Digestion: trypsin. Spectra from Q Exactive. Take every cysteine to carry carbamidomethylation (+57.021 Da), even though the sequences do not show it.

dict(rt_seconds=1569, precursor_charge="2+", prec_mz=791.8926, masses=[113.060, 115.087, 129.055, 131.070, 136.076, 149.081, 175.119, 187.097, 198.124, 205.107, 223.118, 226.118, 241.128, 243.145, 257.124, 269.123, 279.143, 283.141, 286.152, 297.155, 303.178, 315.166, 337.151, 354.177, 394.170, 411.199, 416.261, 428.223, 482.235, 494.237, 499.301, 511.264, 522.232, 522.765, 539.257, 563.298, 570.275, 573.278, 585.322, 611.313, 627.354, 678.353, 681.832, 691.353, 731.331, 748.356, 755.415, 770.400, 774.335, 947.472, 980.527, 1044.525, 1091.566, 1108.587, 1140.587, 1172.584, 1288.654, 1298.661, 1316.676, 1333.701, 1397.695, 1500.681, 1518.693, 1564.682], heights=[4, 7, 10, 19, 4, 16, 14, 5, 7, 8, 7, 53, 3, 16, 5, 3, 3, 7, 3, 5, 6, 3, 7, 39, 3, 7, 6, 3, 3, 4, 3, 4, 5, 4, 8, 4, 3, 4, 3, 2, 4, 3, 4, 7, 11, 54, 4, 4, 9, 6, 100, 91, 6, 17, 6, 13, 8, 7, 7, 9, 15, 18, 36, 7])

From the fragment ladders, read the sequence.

The precursor, m/z 791.8926 with charge state 2+, has neutral mass 1581.771 Da.

For the y series, read from the C-terminus and start from water plus a proton (19.018):
y1 175.119: +156.101 = R
y2 303.178: +128.059 = Q
y3 416.261: +113.083 = L/I
y4 563.298: +147.037 = M(+15.99)
y5 691.353: +128.055 = Q
y7 947.472: +256.119 = a mass that would fit Q + Q
y8 1044.525: +97.053 = P
y9 1172.584: +128.059 = Q
y11 1397.695: +225.111 = a gap that fits P + Q (order open)
MH+ exceeds the last y ion by 185.08, corresponding to a gap that fits A + N, or G + Q (order open)

The b series goes from the N-terminus, and its starting value is a proton (1.007):
b 283.141: +282.134 = a gap of unknown composition
b 411.199: +128.058 = Q
b 539.257: +128.058 = Q

Between the cleavages of b 283.141 and y 1397.695, by the precursor mass: 97.05 = P

Together the steps give (185.08 Da)PQQP(256.119 Da)QM[+15.9949]LQR, with each open stretch written as its mass. I and L are not distinguished.

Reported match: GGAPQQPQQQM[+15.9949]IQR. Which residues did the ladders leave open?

185.08 = GGA (calculated 185.080)
256.119 = QQ (calculated 256.117)
Total: 1581.768 Da calculated, 1581.771 Da from the precursor.

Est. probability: 0.99
Annotated peaks: 175.119 [y1]; 226.118 [int(GAP)]; 283.141 [b4]; 286.152 [y2-17]; 297.155 [int(APQ)]; 303.178 [y2]; 354.177 [int(PQQ)]; 394.170 [b5-17]; 411.199 [b5]; 416.261 [y3]; 482.235 [int(QQPQ)]; 499.301 [y4-64]; 511.264 [a6]; 522.232 [b6-17]; 522.765 [y8^2+]; 539.257 [b6]; 563.298 [y4]; 627.354 [y5-64]; 691.353 [y5]; 755.415 [y6-64]; 947.472 [y7]; 980.527 [y8-64]; 1044.525 [y8]; 1108.587 [y9-64]; 1172.584 [y9]; 1333.701 [y11-64]; 1397.695 [y11]